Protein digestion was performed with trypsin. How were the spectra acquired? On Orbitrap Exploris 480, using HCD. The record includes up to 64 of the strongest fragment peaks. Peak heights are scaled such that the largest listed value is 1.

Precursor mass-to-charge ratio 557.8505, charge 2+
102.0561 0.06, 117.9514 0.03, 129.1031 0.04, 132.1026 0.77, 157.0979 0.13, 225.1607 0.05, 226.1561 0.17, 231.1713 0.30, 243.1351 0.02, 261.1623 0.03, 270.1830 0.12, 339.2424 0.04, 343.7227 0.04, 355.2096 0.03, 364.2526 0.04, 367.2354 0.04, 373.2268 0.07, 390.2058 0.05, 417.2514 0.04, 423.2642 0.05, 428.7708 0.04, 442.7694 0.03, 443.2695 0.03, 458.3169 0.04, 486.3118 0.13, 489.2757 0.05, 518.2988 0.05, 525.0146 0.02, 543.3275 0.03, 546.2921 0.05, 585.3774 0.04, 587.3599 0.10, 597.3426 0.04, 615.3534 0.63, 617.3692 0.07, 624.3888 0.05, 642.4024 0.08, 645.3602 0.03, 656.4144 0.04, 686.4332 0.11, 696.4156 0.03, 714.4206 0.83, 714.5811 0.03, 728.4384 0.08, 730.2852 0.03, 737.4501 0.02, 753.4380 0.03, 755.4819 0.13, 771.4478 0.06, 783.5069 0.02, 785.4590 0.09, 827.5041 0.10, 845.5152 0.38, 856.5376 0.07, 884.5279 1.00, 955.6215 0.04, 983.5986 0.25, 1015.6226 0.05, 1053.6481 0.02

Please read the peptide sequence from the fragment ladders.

Precursor record: m/z 557.8505 | charge 2+ | neutral mass 1113.686 Da.

y series, reading in from the C-terminus, initial value water plus a proton (19.018):
y1 132.1026: +113.0848 = L/I
y2 231.1713: +99.0687 = V
y 845.5152: +614.3439 = residues not identified by this step
y 1015.6226: +170.1074 = a gap that may be A + V, or G + L/I (this step gives no order)
From the last y ion up to MH+: 99.07 = V

Take a proton (1.007) as the start and read the b series from the N-terminus:
b 157.0979: +156.0906 = a gap that may be R, or G + V (this step gives no order)
b 270.1830: +113.0851 = L/I
b 367.2354: +97.0524 = P
b 642.4024: +275.1670 = a gap that may be F + K (this step gives no order)
b 755.4819: +113.0795 = L/I
b 884.5279: +129.0460 = E
b 983.5986: +99.0707 = V
Subtract the last b ion from the whole peptide (MH+, less water): 113.08 = L/I

b 157.0979 plus y 1015.6226 differs from the neutral mass plus two protons by 57.02 = G

These singly charged ions give only part of the sequence: VGLP{275.1670}LEVL. L stands for leucine or isoleucine, which have the same mass.

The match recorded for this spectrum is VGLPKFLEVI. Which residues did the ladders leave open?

KF accounts for the 275.1670 gap (calc. 275.163).
Its calculated mass is 1113.680 Da, and the precursor gives 1113.686.

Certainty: confident, 99%
Peaks accounted for: 884.53 -> b8, 714.42 -> internal PKFLEV, 132.10 -> y1, 615.35 -> internal PKFLE, 845.52 -> y7, 231.17 -> y2, 983.60 -> b9, 226.16 -> internal PK, 157.10 -> b2, 755.48 -> b7, 486.31 -> internal LPKF, 270.18 -> b3, 827.50 -> y7-18, 642.40 -> b6, 856.54 -> a8, 373.23 -> internal PKF, 102.06 -> imm(E), 489.28 -> internal FLEV, 423.26 -> y7^2, 390.21 -> internal FLE, 518.30 -> internal KFLE, 624.39 -> b6-18, 1015.62 -> y9, 339.24 -> a4, 129.10 -> a2, 367.24 -> b4, 261.16 -> internal FL, 443.27 -> b8^2 isotope, 442.77 -> b8^2, 243.14 -> internal LE